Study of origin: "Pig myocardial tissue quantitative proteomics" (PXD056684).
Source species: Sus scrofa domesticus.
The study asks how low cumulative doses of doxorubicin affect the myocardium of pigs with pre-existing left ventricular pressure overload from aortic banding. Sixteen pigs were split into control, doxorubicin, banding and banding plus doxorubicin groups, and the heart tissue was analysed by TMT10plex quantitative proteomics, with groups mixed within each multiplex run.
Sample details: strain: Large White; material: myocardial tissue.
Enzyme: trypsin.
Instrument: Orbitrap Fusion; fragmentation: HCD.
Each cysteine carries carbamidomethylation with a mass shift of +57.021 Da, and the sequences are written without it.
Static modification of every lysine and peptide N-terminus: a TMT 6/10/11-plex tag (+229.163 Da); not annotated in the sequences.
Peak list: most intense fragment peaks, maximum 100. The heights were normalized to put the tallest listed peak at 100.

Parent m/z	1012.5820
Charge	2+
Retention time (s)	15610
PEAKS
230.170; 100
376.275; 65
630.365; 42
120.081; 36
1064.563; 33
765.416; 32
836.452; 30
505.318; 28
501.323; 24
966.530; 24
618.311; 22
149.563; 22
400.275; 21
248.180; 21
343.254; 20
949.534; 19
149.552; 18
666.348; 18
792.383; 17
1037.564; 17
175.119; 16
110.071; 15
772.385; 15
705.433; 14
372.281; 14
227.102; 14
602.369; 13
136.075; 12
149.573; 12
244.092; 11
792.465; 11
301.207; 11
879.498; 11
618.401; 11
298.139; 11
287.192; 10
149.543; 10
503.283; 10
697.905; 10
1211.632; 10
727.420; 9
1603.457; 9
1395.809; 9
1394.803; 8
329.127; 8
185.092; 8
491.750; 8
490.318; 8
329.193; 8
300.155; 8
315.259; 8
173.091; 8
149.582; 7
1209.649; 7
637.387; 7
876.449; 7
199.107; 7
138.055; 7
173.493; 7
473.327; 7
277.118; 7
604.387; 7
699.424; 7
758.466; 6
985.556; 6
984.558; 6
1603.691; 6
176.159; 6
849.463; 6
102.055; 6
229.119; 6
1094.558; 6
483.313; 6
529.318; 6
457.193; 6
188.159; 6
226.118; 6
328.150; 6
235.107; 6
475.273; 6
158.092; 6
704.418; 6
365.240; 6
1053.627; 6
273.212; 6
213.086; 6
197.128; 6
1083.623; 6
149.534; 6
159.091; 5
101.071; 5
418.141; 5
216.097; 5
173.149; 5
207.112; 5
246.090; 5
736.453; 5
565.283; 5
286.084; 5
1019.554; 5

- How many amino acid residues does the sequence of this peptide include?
  The peptide has 14 residues.

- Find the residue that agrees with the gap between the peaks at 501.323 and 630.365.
  The spacing comes out at 129.042. That corresponds to glutamate (E), residue mass 129.043.

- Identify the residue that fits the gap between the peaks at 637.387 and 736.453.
  A residue mass of 99.068, that of valine (V), matches the observed gap of 99.066.

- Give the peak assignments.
  y1 +K (376.275), y2 +N (490.318), y3 +F (637.387), y4 +V (736.453), y7 +GLF (1053.627), y10 +PPF (1394.803), y10^2 (697.905), b1 +G (287.192), b2 +I (400.275), b3 +T (501.323), b4 +E (630.365), b5 +P (727.420), b3-H2O (483.313), a2 (372.281), a3 (473.327), a4 (602.369), a5 (699.424), int(TEP) (328.150), immonium E (102.055), immonium F (120.081), tag ion (230.170), y10+i (1395.809)

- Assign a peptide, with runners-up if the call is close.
  GITEPPFGLFVFNK
Chance of being right: 99%